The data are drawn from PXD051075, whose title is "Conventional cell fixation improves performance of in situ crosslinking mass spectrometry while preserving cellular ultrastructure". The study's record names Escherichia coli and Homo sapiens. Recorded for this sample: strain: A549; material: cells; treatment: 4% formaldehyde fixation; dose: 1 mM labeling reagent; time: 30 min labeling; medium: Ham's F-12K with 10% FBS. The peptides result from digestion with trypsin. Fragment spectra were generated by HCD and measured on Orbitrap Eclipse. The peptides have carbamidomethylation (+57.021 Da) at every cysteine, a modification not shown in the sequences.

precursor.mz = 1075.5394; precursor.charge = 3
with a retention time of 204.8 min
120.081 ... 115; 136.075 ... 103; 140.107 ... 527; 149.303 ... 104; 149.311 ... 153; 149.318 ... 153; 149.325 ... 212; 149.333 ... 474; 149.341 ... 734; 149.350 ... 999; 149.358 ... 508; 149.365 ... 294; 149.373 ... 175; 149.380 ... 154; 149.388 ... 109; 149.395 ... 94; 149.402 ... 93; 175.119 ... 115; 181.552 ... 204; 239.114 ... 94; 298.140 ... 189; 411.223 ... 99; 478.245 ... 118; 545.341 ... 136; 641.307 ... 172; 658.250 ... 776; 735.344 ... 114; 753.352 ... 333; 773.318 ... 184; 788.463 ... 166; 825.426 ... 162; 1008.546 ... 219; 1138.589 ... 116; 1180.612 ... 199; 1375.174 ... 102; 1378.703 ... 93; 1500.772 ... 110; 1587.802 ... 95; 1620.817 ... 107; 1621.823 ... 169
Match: THTQDAVPLTLGQEFSGYVQQVK[Propionyl]YAMTR
Confidence in the match: tentative, 40%
Not ruled out: anything else, tentative, 60%
Measured neutral mass: 3223.596 Da
Labelled peaks:
| m/z | ion |
|---|---|
| 175.119 | y_1 |
| 478.245 | y_4 |
| 641.307 | y_5 |
| 825.426 | y_6 |
| 1180.612 | y_9 |
| 239.114 | b_2 |
| 753.352 | b_7 |
| 735.344 | b_7-H2O |
| 120.081 | immonium F |
| 136.075 | immonium Y |